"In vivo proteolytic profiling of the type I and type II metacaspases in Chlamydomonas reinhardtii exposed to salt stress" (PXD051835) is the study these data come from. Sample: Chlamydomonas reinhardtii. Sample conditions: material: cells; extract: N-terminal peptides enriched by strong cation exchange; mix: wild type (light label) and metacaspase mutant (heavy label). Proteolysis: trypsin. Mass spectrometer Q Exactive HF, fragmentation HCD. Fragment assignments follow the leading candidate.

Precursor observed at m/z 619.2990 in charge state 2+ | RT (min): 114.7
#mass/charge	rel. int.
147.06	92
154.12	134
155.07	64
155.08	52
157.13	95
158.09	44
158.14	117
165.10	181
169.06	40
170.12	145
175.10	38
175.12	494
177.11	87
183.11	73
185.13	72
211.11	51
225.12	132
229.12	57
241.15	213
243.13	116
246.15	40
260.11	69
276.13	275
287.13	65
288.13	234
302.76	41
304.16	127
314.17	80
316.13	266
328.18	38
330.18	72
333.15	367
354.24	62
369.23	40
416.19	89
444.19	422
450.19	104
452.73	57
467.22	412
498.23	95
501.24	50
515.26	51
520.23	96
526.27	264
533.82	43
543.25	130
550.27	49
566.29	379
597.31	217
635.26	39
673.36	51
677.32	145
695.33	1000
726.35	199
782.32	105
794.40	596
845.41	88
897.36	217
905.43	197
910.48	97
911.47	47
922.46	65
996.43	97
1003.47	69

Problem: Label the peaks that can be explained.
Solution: 158.09 y1-NH3; 169.06 b2; 175.12 y1; 211.11 int VE-H2O; 229.12 int VE; 276.13 int FQ; 287.13 y2-NH3; 288.13 a3; 304.16 y2; 316.13 b3; 328.18 int VEV; 333.15 int GFQ; 416.19 a4; 444.19 b4; 450.19 y3-NH3; 452.73 y7-H2O^2; 467.22 y3; 515.26 a5; 543.25 b5; 566.29 y4; 677.32 y5-H2O; 695.33 y5; 794.40 y6; 905.43 y7-NH3; 922.46 y7

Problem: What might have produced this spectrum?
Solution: [-17.0265]-QGFQVEVYER
Reliability: 0.99

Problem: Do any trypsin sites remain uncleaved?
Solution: Missed sites: 0.

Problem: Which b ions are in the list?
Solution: b2, b3, b4 and b5.